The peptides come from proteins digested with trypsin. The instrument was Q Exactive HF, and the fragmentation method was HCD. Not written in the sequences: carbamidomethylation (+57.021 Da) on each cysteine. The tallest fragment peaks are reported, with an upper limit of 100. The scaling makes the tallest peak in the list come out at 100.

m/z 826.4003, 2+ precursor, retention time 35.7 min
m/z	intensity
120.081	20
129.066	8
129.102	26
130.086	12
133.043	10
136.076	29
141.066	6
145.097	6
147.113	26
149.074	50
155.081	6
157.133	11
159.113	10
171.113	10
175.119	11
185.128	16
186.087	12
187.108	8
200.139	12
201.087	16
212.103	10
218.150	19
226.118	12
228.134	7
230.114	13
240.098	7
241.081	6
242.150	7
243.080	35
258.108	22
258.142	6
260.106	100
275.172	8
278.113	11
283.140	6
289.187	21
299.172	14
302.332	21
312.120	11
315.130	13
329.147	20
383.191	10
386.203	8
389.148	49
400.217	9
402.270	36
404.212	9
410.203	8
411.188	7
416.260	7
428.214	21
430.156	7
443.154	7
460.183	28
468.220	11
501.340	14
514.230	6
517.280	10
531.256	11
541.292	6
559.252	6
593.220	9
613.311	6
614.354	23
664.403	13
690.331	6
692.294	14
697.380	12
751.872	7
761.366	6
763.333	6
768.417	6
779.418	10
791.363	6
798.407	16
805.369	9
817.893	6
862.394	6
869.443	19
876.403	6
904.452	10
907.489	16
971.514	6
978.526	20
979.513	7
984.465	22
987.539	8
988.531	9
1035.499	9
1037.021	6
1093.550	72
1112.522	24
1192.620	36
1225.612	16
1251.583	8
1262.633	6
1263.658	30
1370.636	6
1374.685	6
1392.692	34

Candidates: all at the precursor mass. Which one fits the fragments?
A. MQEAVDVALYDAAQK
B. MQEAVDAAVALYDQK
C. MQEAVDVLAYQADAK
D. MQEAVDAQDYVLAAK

Answer: D
The b and y ions that match come to 11 for A, 13 for B, 12 for C and 16 for D.

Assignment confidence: confident, 99%
Fragment ions: y1 +K = 147.113; y2 +A = 218.150; y3 +A = 289.187; y4 +L = 402.270; y5 +V = 501.340; y6 +Y = 664.403; y8 +QD = 907.489; y9 +A = 978.526; y10 +D = 1093.550; y11 +V = 1192.620; y12 +A = 1263.658; y13 +E = 1392.692; b2 +MQ = 260.106; b3 +E = 389.148; b4 +A = 460.183; b5 +V = 559.252; y1-18 = 129.102; y1-17 = 130.086; y2-18 = 200.139; y13-18 = 1374.685; y14-18^2 = 751.872; b2-17 = 243.080; b4-17 = 443.154; a5 = 531.256; parent-17^2 = 817.893; LA-28 internal = 157.133; AV internal = 171.113; LA internal = 185.128; EA internal = 201.087; QE-28 internal = 230.114; QE-18 internal = 240.098; QE internal = 258.108; QEA internal = 329.147; DAQD internal = 430.156; immonium Y = 136.076
Likely also present: GGAELLQDAGGHMGALR [z=2] - y1 = 175.119; b3 = 186.087; b4 = 315.130; y4 = 416.260; b5 = 428.214; y8 = 798.407; y9 = 869.443; y10 = 984.465; y11 = 1112.522; y12 = 1225.612